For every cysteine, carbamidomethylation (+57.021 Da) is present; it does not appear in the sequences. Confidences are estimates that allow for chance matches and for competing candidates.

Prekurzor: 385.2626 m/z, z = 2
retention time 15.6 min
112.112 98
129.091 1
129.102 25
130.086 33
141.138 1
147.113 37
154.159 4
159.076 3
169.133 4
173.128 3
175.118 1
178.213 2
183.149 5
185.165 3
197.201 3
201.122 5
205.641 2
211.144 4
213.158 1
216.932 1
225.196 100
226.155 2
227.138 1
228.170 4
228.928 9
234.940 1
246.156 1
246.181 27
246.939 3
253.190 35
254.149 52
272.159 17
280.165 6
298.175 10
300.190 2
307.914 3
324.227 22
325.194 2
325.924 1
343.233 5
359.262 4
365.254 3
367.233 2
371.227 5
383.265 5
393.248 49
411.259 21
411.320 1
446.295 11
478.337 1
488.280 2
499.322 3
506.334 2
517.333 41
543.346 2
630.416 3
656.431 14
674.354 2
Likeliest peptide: IPLSLVK 80%; LIPSLVK 5%
More than one sequence is compatible with the scan.
Observed mass: 768.511 Da
Fragment matches under the best match:
129.102  y1-H2O
130.086  y1-NH3
147.113  y1
183.149  a2
211.144  b2
228.170  y2-H2O
246.181  y2
280.165  PLS-H2O internal
298.175  PLS internal
300.190  SLV internal
324.227  b3
359.262  y3
383.265  a4
393.248  b4-H2O
411.259  b4
446.295  y4
506.334  b5-H2O
656.431  y6

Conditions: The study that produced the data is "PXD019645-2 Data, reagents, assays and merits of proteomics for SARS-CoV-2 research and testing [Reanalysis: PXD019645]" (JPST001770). Proteolysis: trypsin. Data acquired on Orbitrap Fusion Lumos.